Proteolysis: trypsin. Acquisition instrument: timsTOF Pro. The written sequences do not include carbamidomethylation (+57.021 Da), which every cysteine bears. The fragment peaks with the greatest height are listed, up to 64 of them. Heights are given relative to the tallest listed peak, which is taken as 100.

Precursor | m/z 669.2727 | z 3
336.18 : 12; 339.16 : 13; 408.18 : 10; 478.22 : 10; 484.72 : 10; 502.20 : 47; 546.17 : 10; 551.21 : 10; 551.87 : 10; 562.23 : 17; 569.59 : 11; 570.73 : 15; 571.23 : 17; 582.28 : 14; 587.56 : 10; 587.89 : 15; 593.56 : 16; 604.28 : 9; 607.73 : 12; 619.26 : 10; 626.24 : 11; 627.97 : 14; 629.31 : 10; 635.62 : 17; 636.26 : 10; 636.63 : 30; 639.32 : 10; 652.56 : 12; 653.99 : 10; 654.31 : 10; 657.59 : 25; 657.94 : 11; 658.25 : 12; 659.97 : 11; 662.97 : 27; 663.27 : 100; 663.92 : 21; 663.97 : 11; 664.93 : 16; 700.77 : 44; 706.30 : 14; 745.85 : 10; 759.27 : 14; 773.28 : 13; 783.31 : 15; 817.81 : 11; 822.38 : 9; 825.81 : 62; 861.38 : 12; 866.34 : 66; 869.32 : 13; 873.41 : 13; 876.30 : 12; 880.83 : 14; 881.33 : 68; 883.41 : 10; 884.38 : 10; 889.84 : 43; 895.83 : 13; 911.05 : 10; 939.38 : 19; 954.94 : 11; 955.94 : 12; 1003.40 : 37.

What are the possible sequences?
QVQSYMEHHCNNSTDR - almost certain, 99%

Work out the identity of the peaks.
339.16 (b3-NH3), 478.22 (y4), 502.20 (y8++), 562.23 (b9-NH3++), 570.73 (y9++), 571.23 (y9++ isotope), 593.56 (y14+++), 626.24 (y10-H2O++), 663.27 (p-H2O+++), 700.77 (y11++), 706.30 (y6), 773.28 (y12-H2O++), 825.81 (y13++), 866.34 (y7), 880.83 (y14-H2O++), 881.33 (y14-NH3++), 889.84 (y14++), 939.38 (y15++), 1003.40 (y8)